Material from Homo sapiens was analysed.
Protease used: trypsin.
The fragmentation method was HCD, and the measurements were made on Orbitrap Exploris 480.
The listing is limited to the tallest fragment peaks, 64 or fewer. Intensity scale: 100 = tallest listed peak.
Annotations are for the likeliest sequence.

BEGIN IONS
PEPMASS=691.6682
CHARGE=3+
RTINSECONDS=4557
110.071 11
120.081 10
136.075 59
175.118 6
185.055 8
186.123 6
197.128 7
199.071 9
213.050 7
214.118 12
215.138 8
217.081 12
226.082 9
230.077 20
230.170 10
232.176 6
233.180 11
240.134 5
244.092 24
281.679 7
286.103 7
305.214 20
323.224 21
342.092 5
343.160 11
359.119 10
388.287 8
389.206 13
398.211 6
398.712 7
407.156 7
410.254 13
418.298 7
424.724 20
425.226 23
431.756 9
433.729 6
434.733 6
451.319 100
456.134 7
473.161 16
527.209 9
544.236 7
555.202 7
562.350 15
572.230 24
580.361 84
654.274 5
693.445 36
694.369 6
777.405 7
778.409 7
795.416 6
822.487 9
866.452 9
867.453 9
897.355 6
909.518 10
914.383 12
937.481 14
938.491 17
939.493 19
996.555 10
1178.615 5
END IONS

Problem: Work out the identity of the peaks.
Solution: 451.319: y1, 580.361: y2, 693.445: y3, 822.487: y4, 909.518: y5, 996.555: y6, 230.077: b2, 359.119: b3, 473.161: b4, 572.230: b5, 914.383: b8, 562.350: y2-H2O, 281.679: y2-H2O²⁺, 213.050: b2-NH3, 342.092: b3-NH3, 456.134: b4-NH3, 555.202: b5-NH3, 654.274: b6-NH3, 897.355: b8-NH3, 544.236: a5, 186.123: internal NV-CO, 199.071: internal SE-H2O, 214.118: internal NV, 217.081: internal SE, 226.082: internal NE-H2O, 244.092: internal NE, 343.160: internal ENV, 407.156: internal NEY, 136.075: immonium Y, 305.214: tag ion

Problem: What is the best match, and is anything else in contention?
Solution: DNENVVNEYSSELEK[TMTpro], 0.99

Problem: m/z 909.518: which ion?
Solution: m/z 909.518 is labelled y5, which refers to the last 5 residues (SELEK), charge 1+.

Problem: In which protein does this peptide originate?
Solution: Fibrinogen beta chain (FGB, P02675), residues 164 to 178.

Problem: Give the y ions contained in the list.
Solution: y1, y2, y3, y4, y5 and y6.